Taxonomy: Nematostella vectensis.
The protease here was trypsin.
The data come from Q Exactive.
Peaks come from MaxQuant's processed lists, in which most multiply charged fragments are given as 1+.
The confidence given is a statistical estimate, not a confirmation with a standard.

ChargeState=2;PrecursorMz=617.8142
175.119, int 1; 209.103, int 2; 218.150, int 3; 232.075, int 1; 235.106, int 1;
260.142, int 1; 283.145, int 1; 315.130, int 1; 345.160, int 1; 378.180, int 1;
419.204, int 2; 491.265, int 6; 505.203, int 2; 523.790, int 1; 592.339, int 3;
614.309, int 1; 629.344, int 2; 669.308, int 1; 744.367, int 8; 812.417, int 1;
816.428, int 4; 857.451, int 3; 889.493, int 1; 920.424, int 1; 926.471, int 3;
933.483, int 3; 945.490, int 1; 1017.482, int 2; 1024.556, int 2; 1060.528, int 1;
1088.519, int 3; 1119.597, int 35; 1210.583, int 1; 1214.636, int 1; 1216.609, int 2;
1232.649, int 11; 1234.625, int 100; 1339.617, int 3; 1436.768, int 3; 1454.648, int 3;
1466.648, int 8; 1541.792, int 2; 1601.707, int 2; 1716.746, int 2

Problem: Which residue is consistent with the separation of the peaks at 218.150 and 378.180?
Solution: A residue mass of 160.031, that of cysteine (C) with carbamidomethylation, matches the observed gap of 160.030.

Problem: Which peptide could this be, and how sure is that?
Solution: DFRPLDLC(cam)AK
Estimated probability: 99%

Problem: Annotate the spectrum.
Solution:
ion	m/z
y2+	218.150
y3+	378.180
y4+	491.265
y7+	816.428
y9+	1119.597
b3+	419.204
b5+	629.344
b6+	744.367
b7+	857.451
b8+	1017.482
b9+	1088.519
a2+	235.106
a9+	1060.528
precursor+	1234.625
int. LC(cam)A	345.160

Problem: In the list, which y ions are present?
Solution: y2, y3, y4, y7 and y9.